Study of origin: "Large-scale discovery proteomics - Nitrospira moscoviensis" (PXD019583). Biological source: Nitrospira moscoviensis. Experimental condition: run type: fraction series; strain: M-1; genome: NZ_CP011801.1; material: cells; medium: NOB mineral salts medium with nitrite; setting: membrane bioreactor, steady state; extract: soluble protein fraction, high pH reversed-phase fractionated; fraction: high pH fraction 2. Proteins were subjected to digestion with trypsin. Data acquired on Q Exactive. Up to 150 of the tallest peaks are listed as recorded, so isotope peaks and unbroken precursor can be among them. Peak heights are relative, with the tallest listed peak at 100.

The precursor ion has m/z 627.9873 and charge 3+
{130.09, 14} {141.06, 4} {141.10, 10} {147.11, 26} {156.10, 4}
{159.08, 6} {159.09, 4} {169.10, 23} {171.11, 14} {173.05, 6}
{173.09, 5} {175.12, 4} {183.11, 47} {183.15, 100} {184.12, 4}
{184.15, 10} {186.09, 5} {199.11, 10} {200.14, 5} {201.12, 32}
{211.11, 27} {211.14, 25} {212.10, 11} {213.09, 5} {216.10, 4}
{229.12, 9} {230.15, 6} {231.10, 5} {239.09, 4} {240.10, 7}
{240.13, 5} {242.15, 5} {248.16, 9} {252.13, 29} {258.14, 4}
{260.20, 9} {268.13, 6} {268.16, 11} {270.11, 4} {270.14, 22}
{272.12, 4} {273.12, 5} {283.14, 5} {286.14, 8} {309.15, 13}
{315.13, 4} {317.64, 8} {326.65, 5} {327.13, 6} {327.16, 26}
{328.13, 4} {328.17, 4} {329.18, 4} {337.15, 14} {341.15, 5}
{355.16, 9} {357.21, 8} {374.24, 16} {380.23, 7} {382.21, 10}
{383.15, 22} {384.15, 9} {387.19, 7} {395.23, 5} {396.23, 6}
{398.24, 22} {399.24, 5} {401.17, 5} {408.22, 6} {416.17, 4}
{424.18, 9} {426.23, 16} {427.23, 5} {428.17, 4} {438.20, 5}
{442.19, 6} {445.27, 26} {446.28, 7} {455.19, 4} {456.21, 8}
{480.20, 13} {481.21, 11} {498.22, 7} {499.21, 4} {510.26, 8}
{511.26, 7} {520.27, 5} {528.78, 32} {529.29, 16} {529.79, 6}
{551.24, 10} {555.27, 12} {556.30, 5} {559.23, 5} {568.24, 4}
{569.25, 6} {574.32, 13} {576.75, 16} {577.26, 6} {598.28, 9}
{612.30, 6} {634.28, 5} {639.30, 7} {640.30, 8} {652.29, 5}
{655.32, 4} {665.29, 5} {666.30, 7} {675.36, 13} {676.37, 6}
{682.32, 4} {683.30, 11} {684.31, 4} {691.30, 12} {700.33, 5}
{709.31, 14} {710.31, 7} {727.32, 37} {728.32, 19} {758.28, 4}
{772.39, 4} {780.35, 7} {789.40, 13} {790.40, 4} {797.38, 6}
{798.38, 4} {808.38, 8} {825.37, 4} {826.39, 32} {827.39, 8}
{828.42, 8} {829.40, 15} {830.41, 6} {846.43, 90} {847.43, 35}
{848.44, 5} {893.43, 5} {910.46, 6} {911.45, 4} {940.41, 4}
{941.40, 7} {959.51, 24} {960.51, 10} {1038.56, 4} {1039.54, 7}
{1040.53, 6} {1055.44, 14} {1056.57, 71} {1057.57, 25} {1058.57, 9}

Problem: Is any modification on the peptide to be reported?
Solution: Modifications to report: none.

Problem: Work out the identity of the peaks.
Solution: 147.11 [y(1)] | 260.20 [y(2)] | 374.24 [y(3)] | 445.27 [y(4)] | 574.32 [y(5)] | 675.36 [y(6)] | 789.40 [y(7)] | 846.43 [y(8)] | 959.51 [y(9)] | 1056.57 [y(10)] | 528.78 [y(10)²⁺] | 229.12 [b(2)] | 286.14 [b(3)] | 401.17 [b(4)] | 498.22 [b(5)] | 569.25 [b(6)] | 727.32 [b(8)] | 826.39 [b(9)] | 130.09 [y(1)-NH3] | 357.21 [y(3)-NH3] | 329.18 [y(6)-H2O²⁺] | 772.39 [y(7)-NH3] | 828.42 [y(8)-H2O] | 829.40 [y(8)-NH3] | 1038.56 [y(10)-H2O] | 1039.54 [y(10)-NH3] | 520.27 [y(10)-NH3²⁺] | 211.11 [b(2)-H2O] | 268.13 [b(3)-H2O] | 383.15 [b(4)-H2O] | 480.20 [b(5)-H2O] | 551.24 [b(6)-H2O] | 652.29 [b(7)-H2O] | 709.31 [b(8)-H2O] | 808.38 [b(9)-H2O] | 201.12 [a(2)] | 258.14 [a(3)] | 141.06 [int. TG-H2O] | 141.10 [int. PA-CO] | 159.08 [int. TG] | 169.10 [int. PA] | 171.11 [int. IG] | 173.05 [int. GD] | 173.09 [int. AT] | 183.15 [int. PI-CO] | 186.09 [int. AN] | 211.14 [int. PI] | 213.09 [int. DP] | 216.10 [int. NT] | 231.10 [int. TE] | 252.13 [int. PAT-H2O] | 268.16 [int. PIG] | 270.14 [int. PAT] | 272.12 [int. VGD] | 273.12 [int. GNT] | 315.13 [int. EAN] | 327.16 [int. PATG] | 341.15 [int. GDPA] | 382.21 [int. PIGN] | 416.17 [int. NTEA] | 426.23 [int. PATGV] | 612.30 [int. PIGNTE] | 184.15 [int. PI-CO 13C] | 328.17 [int. PATG 13C] | 384.15 [b(4)-H2O 13C] | 427.23 [int. PATGV 13C] | 446.28 [y(4) 13C] | 529.29 [y(10)²⁺ 13C] | 529.79 [y(10)²⁺ 13C2] | 676.37 [y(6) 13C] | 710.31 [b(8)-H2O 13C] | 728.32 [b(8) 13C] | 790.40 [y(7) 13C] | 827.39 [b(9) 13C] | 830.41 [y(8)-NH3 13C] | 847.43 [y(8) 13C] | 848.44 [y(8) 13C2] | 960.51 [y(9) 13C] | 1057.57 [y(10) 13C] | 1058.57 [y(10) 13C2]

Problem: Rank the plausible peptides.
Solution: EVGDPATGVPIGNTEANLK
ID confidence: 0.99
Also possible: none

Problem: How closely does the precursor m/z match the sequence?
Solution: Error -4.2 ppm vs. calculated m/z 627.9899.

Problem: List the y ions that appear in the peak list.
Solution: y1, y2, y3, y4, y5, y6, y7, y8, y9 and y10.

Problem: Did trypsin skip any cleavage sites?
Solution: None present.